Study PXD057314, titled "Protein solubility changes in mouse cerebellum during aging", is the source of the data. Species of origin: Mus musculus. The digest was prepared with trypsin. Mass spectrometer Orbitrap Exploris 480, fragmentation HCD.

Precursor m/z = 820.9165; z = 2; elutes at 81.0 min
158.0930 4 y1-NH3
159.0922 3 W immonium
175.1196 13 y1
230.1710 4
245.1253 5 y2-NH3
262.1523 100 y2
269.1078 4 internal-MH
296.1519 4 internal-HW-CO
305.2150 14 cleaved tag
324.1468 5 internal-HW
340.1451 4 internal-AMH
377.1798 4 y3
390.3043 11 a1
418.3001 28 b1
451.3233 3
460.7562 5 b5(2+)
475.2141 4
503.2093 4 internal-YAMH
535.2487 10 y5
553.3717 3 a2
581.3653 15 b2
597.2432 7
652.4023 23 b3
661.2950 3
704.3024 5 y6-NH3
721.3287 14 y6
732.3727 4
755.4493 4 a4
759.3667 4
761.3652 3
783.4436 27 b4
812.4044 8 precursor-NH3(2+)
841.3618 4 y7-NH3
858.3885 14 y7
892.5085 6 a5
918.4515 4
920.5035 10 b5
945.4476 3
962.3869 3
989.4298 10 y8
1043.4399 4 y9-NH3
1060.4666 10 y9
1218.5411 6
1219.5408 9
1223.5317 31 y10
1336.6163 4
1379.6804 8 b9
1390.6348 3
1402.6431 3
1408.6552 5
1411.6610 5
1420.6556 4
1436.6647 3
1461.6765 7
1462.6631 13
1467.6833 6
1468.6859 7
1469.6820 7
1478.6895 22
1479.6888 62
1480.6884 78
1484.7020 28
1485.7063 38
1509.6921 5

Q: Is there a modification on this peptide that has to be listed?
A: Yes - a TMTpro tag on the N-terminus.

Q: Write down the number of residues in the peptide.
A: Residue count: 11.

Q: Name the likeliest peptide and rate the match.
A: [+304.2071]-IYAMHWGTDSR - confident

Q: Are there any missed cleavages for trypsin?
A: None present.

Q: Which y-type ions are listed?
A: y1, y2, y3, y5, y6, y7, y8, y9 and y10.